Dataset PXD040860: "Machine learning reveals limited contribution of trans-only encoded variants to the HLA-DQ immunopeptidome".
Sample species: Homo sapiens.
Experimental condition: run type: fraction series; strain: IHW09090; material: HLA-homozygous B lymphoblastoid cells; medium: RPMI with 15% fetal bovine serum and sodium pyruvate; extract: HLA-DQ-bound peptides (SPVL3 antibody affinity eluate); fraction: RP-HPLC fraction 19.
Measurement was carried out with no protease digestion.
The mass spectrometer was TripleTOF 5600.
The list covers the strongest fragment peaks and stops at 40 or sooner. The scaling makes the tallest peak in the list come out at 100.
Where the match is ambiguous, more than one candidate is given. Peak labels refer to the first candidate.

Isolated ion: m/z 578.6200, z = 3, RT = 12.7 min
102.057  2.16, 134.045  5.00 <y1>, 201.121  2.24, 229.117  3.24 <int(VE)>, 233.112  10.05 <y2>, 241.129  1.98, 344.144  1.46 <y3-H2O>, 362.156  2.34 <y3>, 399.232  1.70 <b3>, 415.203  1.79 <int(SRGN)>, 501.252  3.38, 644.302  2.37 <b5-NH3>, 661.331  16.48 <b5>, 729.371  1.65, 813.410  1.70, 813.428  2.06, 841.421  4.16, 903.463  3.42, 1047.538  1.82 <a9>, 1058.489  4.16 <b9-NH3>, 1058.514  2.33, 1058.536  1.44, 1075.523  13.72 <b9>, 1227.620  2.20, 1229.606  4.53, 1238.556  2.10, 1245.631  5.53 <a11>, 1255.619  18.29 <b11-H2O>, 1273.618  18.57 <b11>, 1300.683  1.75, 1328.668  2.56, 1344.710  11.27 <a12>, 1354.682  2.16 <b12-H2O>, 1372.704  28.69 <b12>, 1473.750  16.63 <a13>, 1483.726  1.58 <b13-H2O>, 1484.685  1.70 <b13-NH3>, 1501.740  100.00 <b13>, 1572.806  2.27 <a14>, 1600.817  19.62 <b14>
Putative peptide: REIFDSRGNPTVEVD - 0.99
Modified residues: none | Error: +0.1 ppm | Intensity explained: 88% | Bond coverage: 7 of 14 | Protein match: Alpha-enolase (ENO1, P06733) | Residues: 9-23 | Species: Homo sapiens | Measured neutral mass: 1732.838 Da | Order not fixed by the main ion series: R1-I3, F4-D5, S6-N9, P10-T11